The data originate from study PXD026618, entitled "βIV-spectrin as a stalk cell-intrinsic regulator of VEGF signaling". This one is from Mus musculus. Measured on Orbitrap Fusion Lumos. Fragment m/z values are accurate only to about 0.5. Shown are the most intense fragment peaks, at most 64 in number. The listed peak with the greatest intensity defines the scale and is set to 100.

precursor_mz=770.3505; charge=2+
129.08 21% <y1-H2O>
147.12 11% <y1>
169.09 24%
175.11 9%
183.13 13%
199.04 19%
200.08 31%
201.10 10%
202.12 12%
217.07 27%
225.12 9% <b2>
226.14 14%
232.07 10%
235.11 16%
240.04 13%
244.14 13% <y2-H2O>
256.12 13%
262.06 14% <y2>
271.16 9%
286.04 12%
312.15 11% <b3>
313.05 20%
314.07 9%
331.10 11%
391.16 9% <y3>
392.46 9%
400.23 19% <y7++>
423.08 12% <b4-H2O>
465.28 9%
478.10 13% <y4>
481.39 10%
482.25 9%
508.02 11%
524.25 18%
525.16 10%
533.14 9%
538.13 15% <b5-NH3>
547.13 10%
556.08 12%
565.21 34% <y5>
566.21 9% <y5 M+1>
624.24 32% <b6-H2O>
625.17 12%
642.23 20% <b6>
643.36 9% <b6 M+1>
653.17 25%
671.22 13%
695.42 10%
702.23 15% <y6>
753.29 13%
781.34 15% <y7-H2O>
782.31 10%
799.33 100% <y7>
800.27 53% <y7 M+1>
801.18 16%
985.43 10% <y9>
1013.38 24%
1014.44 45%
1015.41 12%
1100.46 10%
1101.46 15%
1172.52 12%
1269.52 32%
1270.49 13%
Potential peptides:
- [Gln->pyro-Glu]-QLSENSVPHSSEDK 0.99
Calculated mass: 1538.6849 Da; Backbone bonds with an ion: 11 of 13; Precursor neutral mass: 1538.686 Da